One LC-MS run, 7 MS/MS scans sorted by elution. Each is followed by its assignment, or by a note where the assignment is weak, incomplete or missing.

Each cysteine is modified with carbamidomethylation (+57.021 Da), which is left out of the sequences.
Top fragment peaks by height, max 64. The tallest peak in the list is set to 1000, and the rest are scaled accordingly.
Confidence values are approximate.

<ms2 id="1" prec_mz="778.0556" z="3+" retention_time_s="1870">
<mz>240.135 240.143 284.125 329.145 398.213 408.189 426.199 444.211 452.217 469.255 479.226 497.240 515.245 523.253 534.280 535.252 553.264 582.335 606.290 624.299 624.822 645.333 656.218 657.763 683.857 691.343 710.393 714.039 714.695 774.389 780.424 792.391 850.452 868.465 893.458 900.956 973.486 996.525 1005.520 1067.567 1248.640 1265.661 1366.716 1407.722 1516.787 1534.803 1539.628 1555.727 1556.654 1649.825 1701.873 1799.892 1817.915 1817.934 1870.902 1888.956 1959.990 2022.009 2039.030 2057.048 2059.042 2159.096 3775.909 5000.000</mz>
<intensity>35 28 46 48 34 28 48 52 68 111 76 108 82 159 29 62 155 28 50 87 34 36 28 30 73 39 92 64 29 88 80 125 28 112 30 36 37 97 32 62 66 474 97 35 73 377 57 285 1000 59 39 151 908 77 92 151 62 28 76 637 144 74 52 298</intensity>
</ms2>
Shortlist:
- SSTPAAPADPATPTAQSAQLAHNK - very strong
Molecular formula: C98H158N30O36
Monoisotopic mass: 2331.1455 Da
Precursor error: -0.2 ppm
Annotated peaks:
240.135 int PAA
284.125 int PAD
398.213 y3
426.199 b5-H2O
444.211 b5
452.217 int PADPA
469.255 y4
497.240 b6-H2O
515.245 b6
523.253 int PAAPAD
534.280 y10^2
553.264 int PADPAT
582.335 y5
624.822 y12-NH3^2
683.857 y13^2
710.393 y6
850.452 y8-H2O
868.465 y8
900.956 y18-NH3^2
996.525 y9
1067.567 y10
1248.640 y12-NH3
1265.661 y12
1366.716 y13
1516.787 y15-H2O
1534.803 y15
1649.825 y16
1799.892 y18-H2O
1817.915 y18
1888.956 y19
1959.990 y20
2039.030 y21-H2O
2057.048 y21

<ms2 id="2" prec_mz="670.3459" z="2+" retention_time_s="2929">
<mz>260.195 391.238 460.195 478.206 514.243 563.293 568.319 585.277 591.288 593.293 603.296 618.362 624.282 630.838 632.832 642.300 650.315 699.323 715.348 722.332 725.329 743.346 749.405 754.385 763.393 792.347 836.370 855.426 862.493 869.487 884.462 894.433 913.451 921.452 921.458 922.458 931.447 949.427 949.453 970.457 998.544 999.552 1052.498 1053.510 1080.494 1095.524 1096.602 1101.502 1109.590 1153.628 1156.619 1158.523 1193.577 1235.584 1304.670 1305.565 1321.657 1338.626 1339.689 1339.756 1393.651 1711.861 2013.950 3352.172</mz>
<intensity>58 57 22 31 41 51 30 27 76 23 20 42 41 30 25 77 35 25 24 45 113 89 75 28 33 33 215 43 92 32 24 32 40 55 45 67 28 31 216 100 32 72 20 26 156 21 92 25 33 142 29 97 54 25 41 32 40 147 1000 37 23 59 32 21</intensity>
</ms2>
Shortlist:
- GEGPHLMNIMLK - moderate
- GEGPHLMNLMLK - very weak
I/L variants: identical fragment masses.
Annotated peaks, assuming the first:
260.195 y2
391.238 y3
460.195 b5-H2O
478.206 b5
563.293 a6
591.288 b6
618.362 y5
632.832 y11-H2O^2
722.332 b7
749.405 y6
836.370 b8
862.493 y7
921.458 a9
931.447 b9-H2O
949.453 b9
999.552 y8
1052.498 a10
1080.494 b10
1096.602 y9
1153.628 y10
1193.577 b11
1339.689 p

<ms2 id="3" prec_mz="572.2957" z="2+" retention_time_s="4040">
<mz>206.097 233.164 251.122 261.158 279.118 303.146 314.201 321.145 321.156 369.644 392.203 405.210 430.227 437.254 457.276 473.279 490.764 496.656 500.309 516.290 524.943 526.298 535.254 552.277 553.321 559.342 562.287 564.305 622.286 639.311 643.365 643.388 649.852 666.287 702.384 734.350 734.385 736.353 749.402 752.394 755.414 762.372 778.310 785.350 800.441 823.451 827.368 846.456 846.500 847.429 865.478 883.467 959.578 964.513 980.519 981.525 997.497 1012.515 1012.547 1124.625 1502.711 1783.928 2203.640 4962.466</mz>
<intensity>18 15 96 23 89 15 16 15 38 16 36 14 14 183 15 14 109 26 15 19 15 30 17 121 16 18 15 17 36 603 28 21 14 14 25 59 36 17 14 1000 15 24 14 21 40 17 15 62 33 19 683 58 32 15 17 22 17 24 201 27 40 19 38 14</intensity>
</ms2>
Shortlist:
- MFILSDVYR - very strong
Molecular formula: C53H82N12O14S
Monoisotopic mass: 1142.5794 Da
Precursor error: -2.2 ppm
Annotated peaks:
233.164 int FI-CO
251.122 a2
261.158 int FI
279.118 b2
321.156 y2-NH3
392.203 b3
437.254 y3
535.254 y4-NH3
552.277 y4
622.286 y5-NH3
639.311 y5
734.385 y6-H2O
752.394 y6
865.478 y7
1012.547 y8

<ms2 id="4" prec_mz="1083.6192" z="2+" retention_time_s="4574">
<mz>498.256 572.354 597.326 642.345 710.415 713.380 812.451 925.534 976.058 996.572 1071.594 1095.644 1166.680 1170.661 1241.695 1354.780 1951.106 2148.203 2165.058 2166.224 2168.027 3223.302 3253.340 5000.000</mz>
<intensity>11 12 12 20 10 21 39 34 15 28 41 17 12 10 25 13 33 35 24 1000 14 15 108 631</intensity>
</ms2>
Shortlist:
- SKPTDLAVIAVASNNLAVLNR - strong
Molecular formula: C94H164N28O30
Monoisotopic mass: 2165.2168 Da
Precursor error: +3.2 ppm
Annotated peaks:
572.354 y5
642.345 b6
713.380 b7
812.451 b8
925.534 b9
976.058 y19^2
996.572 b10
1071.594 y10
1095.644 b11
1166.680 b12
1170.661 y11
1241.695 y12
1354.780 y13
1951.106 y19
2166.224 p

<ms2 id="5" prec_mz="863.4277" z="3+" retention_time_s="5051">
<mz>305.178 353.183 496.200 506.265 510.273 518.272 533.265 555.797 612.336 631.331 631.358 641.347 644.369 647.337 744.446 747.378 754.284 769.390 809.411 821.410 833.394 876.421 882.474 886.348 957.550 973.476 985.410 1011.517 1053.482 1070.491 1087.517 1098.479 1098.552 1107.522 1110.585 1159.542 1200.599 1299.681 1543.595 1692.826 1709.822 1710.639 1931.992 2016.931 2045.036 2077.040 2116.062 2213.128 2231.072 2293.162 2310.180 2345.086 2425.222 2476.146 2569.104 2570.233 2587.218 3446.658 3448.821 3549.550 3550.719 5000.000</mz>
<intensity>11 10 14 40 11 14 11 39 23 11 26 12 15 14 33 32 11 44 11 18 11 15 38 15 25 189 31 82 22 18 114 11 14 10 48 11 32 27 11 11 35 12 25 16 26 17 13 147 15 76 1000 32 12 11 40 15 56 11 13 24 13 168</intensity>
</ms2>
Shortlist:
- YDPPANFLEIEVLNPETHGFASK - very strong
Molecular formula: C119H174N28O37
Monoisotopic mass: 2587.2595 Da
Precursor error: +0.7 ppm
Annotated peaks:
305.178 y3
747.378 y7
876.421 y8
973.476 y9
1070.491 y10-NH3
1087.517 y10
1098.552 y20-NH3^2
1200.599 y11
1299.681 y12
2045.036 y18
2116.062 y19
2213.128 y20
2293.162 y21-NH3
2310.180 y21
2425.222 y22

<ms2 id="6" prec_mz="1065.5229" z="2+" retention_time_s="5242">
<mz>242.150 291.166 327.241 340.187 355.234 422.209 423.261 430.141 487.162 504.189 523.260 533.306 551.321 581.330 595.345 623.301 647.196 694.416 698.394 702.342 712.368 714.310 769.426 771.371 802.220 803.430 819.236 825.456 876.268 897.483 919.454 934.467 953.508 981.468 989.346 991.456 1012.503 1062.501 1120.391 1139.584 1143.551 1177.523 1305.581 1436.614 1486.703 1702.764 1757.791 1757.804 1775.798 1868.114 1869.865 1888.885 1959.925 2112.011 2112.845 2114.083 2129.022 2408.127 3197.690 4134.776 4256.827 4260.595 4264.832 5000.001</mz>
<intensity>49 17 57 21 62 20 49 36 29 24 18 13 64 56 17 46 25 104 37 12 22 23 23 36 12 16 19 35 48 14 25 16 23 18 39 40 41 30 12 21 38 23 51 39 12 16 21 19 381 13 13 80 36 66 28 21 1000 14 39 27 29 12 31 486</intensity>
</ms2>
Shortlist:
- VAALPEIMQDAGYFTTMSGK - very strong
Molecular formula: C94H148N22O30S2
Monoisotopic mass: 2129.0173 Da
Precursor error: +6.5 ppm
Annotated peaks:
242.150 b3
291.166 y3
327.241 a4
340.187 int LPE
355.234 b4
422.209 y4
523.260 y5
581.330 b6
694.416 b7
714.310 int PEIMQD
771.371 y7
825.456 b8
953.508 b9
991.456 y9
1062.501 y10
1139.584 b11
1177.523 y11
1305.581 y12
1436.614 y13
1757.791 y16-H2O
1775.798 y16
1888.885 y17
1959.925 y18

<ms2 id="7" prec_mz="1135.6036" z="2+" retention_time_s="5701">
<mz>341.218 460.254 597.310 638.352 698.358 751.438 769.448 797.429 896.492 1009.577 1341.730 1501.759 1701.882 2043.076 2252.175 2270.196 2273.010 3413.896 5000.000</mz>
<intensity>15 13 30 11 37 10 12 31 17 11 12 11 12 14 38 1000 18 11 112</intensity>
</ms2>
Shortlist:
- INLVESLCGFQLVVTHLDGR - very strong
Molecular formula: C100H164N28O30S
Monoisotopic mass: 2269.1889 Da
Precursor error: +1.7 ppm
Annotated peaks:
341.218 b3
460.254 y4
597.310 y5
638.352 b6-H2O
698.358 y6
751.438 b7-H2O
769.448 b7
797.429 y7
896.492 y8
1009.577 y9
1341.730 y12
1501.759 y13
1701.882 y15
2043.076 y18
2270.196 p

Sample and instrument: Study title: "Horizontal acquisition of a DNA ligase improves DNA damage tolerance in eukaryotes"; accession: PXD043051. Organism: Adineta vaga. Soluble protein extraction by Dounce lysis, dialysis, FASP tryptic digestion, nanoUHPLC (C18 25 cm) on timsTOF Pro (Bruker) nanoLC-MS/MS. Recorded for this sample: material: whole animal soluble protein extract. The protease used was trypsin. Spectra were acquired on timsTOF Pro.